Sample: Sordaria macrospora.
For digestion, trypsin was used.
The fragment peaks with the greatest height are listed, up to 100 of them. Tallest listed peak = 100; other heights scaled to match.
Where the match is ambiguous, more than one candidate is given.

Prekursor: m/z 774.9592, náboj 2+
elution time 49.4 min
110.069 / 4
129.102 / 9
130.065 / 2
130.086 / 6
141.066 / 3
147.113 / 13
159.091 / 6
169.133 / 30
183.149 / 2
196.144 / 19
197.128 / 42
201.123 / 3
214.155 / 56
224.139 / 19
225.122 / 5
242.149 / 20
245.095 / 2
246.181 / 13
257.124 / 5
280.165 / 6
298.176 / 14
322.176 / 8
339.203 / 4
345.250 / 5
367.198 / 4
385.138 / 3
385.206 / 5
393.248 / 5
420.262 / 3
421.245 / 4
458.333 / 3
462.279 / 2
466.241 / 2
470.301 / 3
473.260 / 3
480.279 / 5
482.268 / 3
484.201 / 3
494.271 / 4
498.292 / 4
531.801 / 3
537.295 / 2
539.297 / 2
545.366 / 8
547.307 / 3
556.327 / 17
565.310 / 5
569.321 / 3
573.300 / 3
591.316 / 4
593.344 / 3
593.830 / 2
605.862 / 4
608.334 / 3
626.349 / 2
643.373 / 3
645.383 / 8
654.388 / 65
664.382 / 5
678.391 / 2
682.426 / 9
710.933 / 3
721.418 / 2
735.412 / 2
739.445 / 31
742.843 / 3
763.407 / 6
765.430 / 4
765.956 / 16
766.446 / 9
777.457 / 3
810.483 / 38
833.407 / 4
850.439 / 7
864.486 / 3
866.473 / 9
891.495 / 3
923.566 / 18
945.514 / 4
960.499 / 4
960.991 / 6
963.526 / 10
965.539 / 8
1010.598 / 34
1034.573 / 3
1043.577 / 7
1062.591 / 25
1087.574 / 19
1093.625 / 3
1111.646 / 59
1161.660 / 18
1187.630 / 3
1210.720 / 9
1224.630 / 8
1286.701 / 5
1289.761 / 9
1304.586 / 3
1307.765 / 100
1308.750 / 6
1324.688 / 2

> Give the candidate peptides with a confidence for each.
QLPVTSLAGHSLVVK
Assignment confidence: 0.99
Also possible: none close

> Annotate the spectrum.
y1 +K (147.113), y2 +V (246.181), y3 +V (345.250), y4 +L (458.333), y5 +S (545.366), y6 +H (682.426), y9 +LAG (923.566), y10 +S (1010.598), y11 +T (1111.646), y11(2+) (556.327), y12 +V (1210.720), y12(2+) (605.862), y13 +P (1307.765), y13(2+) (654.388), y14(2+) +L (710.933), b2 +QL (242.149), b3 +P (339.203), b6 +VTS (626.349), y1-18 (129.102), y1-17 (130.086), y11-18 (1093.625), y13-18 (1289.761), y13-18(2+) (645.383), b2-18 (224.139), b2-17 (225.122), b3-17 (322.176), b4-18 (420.262), b4-17 (421.245), b6-18 (608.334), b7-18 (721.418), b10-17(2+) (494.271), b11-18(2+) (537.295), b12-17 (1187.630), b12-18(2+) (593.830), b13-17 (1286.701), b13-18(2+) (643.373), a2 (214.155), prec-18(2+) (765.956), prec-17(2+) (766.446), internal-PV-28 (169.133), internal-PV (197.128), internal-VT (201.123), internal-PVT-18 (280.165), internal-PVT (298.176), internal-PVTS (385.206), internal-PVTSL (498.292), imm. H (110.069)

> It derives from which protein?
FAD dependent oxidoreductase domain-containing protein (SMACR_05463, A0A8S8ZLA0), residues 275 to 289.

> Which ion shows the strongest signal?
mz=1307.765; ion=y13; description=the last 13 residues (PVTSLAGHSLVVK), charge 1+